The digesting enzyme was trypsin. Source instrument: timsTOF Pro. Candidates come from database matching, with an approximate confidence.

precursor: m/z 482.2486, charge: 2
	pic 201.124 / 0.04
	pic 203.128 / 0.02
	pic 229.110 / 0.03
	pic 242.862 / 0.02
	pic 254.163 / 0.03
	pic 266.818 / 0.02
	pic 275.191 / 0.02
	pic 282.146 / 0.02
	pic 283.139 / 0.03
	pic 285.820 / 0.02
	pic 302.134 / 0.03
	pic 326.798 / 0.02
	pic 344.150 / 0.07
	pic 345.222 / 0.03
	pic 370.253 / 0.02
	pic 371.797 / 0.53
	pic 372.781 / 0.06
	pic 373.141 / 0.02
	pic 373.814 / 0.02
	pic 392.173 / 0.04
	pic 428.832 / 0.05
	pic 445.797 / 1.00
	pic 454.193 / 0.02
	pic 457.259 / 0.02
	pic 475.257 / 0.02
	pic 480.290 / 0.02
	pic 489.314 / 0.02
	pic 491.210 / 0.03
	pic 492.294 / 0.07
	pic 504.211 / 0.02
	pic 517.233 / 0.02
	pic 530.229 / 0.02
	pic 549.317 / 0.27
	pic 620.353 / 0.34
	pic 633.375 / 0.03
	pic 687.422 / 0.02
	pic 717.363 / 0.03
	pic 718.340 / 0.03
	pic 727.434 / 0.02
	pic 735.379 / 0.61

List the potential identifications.
DLDAGFIGR
Estimated confidence: secure
Next best: none close

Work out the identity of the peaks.
201.124: a2, 344.150: b3, 345.222: y3, 454.193: b5-18, 492.294: y4, 549.317: y5, 620.353: y6, 717.363: y7-18, 735.379: y7

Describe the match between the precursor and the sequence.
By calculation the m/z is 482.2483, which means an error of +0.5 ppm.

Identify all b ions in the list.
b3.

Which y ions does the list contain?
y3, y4, y5, y6 and y7.